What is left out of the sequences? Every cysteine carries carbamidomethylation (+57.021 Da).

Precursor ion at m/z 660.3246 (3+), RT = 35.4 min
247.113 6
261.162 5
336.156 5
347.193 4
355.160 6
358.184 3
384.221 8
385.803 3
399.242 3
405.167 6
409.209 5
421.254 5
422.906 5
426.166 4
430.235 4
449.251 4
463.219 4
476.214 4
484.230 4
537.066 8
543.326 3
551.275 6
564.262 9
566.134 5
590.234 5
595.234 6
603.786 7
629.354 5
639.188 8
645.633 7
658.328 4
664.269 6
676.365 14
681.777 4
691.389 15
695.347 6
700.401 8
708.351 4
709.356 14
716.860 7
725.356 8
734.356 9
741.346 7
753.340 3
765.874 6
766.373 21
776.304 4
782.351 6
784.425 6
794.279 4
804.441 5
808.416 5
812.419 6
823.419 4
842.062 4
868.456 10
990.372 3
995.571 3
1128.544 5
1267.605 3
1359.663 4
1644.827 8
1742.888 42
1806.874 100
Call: TAYIDTSVLM[Oxidation]KEYTEAK, 0.99
Mods: oxidation on M10
Mass error: -4.3 ppm
Backbone bonds with an ion: 8 of 16
Source protein: Periplasmic chaperone for outer membrane proteins Skp (SAMN05444388_108179, A0A1M5RKK8)
Residues: 28-44
Species: Flavobacterium johnsoniae
Neutral mass: 1977.952 Da
Order not fixed by the main ion series: T1-A2, T6-V8, L9-M10, K11-Y13, E15-K17
Matched peaks: y15 = 1806.87 | y15-CH4SO = 1742.89 | b13++ = 766.37 | y7 = 868.46 | b5 = 564.26 | y13++ = 765.87 | y9 = 1128.54 | b3 = 336.16 | y4-H2O = 430.24 | int. AYID = 463.22 | y12++ = 708.35 | y3 = 347.19

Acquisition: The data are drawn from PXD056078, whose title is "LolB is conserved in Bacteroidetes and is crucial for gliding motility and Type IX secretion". The specimen is from Flavobacterium johnsoniae. Proteolytic enzyme: trypsin. MS/MS acquired on timsTOF Pro.